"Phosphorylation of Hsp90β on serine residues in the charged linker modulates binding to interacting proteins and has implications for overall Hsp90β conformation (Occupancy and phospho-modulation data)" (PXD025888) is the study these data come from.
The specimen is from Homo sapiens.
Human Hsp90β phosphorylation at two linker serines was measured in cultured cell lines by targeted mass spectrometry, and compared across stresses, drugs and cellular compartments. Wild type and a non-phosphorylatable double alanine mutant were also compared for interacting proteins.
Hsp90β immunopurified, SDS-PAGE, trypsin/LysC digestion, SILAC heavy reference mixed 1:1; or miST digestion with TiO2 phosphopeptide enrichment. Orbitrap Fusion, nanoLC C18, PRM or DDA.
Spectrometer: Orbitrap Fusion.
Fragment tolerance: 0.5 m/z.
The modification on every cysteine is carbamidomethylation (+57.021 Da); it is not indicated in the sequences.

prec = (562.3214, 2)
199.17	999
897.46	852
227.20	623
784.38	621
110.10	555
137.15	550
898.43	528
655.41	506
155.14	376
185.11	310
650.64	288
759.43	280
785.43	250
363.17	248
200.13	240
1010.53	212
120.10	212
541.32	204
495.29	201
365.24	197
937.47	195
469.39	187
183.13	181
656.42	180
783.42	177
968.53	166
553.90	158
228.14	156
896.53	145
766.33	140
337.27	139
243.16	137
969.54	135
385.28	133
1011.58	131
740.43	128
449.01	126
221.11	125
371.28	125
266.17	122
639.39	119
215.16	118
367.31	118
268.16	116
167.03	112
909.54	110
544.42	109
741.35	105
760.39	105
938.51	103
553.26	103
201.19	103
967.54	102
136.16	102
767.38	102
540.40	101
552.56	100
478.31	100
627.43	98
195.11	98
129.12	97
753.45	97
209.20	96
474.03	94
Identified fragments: [(199.17, "a2"), (897.46, "y8"), (227.20, "b2"), (784.38, "y7"), (898.43, "y8 iso1"), (655.41, "y6"), (185.11, "y1"), (785.43, "y7 iso1"), (1010.53, "y9"), (541.32, "y5"), (469.39, "b4"), (656.42, "y6 iso1"), (385.28, "y3"), (1011.58, "y9 iso1"), (553.26, "p-H2O^2+"), (209.20, "b2-H2O")]
Rank 1: ILIENGVAER(+10) [almost certain]
Error: +0.9 ppm
Matched intensity: 43%
Cleavages seen: 7 of 9
Neutral mass: 1122.628 Da